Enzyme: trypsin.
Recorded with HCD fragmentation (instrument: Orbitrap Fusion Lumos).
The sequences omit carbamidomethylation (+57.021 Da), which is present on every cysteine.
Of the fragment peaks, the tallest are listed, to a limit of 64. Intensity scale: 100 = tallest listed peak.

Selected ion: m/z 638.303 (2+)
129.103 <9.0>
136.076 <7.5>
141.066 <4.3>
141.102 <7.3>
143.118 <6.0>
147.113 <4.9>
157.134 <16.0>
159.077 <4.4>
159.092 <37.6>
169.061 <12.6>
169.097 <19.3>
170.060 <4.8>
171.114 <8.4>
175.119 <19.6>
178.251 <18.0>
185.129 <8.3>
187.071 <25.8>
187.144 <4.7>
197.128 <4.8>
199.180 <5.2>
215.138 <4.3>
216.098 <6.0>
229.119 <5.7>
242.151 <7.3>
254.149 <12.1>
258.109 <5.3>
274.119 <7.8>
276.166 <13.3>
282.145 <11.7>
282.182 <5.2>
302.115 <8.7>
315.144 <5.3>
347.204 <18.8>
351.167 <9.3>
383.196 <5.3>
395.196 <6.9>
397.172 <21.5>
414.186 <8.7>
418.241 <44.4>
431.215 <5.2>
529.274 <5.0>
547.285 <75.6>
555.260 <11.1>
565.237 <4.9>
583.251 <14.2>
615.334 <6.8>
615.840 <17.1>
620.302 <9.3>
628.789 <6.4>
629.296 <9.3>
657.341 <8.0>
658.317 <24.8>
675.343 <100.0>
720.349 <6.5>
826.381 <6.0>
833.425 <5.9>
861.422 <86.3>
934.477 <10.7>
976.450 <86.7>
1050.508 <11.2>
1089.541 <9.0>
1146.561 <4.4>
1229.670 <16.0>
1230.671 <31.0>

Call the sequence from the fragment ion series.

At charge 2+, a precursor m/z of 638.303 gives a neutral mass of 1274.591 Da.

Start at 19.018 (water plus a proton) and follow the y series from the C-terminus:
y1 175.119: +156.101 = R
y2 276.166: +101.047 = T
y3 347.204: +71.038 = A
y4 418.241: +71.037 = A
y5 547.285: +129.044 = E
y6 675.343: +128.058 = Q
y7 861.422: +186.079 = W
y8 976.450: +115.028 = D
y9 1089.541: +113.091 = L/I
y10 1146.561: +57.020 = G
Subtracting the last y ion from MH+: 129.04 = E

Record: peptide EGLDWQEAATR, matched; mass 1274.589 Da, calculated. Note that the steps do not separate L from I.

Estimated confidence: secure
Peak assignments: 143.118 internal GL-CO | 159.077 a2 | 159.092 immonium W | 169.061 b2-H2O | 171.114 internal GL | 175.119 y1 | 187.071 b2 | 229.119 internal LD | 258.109 internal QE | 274.119 internal DW-CO | 276.166 y2 | 282.145 b3-H2O | 302.115 internal DW | 315.144 internal WQ | 347.204 y3 | 397.172 b4-H2O | 418.241 y4 | 431.215 y7^2 | 529.274 y5-H2O | 547.285 y5 | 583.251 b5-H2O | 629.296 precursor-H2O^2 | 658.317 y6-NH3 | 675.343 y6 | 861.422 y7 | 976.450 y8 | 1089.541 y9 | 1146.561 y10